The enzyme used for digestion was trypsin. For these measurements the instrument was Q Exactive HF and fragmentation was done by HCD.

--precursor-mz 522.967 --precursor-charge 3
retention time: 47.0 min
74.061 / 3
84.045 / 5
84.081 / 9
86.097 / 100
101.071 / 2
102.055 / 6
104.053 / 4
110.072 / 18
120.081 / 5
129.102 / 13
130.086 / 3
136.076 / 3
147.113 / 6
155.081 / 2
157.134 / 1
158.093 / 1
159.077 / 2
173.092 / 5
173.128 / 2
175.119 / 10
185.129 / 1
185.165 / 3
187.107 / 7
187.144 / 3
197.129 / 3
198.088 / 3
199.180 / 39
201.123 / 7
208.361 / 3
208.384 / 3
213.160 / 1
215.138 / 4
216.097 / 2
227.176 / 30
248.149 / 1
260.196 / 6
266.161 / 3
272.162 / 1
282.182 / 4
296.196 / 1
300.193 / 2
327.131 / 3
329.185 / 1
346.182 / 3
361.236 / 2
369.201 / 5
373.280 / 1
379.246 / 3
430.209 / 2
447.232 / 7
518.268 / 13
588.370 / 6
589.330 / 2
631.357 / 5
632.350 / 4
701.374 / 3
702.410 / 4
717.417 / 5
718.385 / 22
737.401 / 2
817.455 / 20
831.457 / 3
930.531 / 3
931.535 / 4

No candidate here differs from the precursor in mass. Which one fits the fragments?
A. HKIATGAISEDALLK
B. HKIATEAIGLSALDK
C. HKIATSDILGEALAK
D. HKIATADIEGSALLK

Select D (HKIATADIEGSALLK). Count of matched b and y ions: 7 for A, 4 for B, 4 for C and 11 for D.

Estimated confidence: 99%
Identified fragments:
- y_1, 147.11
- y_1^2+, 74.06
- y_2, 260.20
- y_3, 373.28
- y_3^2+, 187.14
- y_6, 588.37
- y_7, 717.42
- b_2, 266.16
- b_3, 379.25
- b_7, 737.40
- b_7^2+, 369.20
- y_1-H2O, 129.10
- y_1-NH3, 130.09
- b_2-H2O, 248.15
- b_3-H2O, 361.24
- GSA-H2O internal, 198.09
- GSA internal, 216.10
- SAL internal, 272.16
- GSAL internal, 329.19
- E-H2O immonium, 84.05
- K-NH3 immonium, 84.08
- L/I immonium, 86.10
- E immonium, 102.06
- H immonium, 110.07
Probable co-eluting peptide: ILVSLATGNR (2+, m/z 522.31): y_1 175.12, b_2 227.18, y_3 346.18, y_4 447.23, y_5 518.27, y_6 631.36, y_7 718.39, y_8 817.46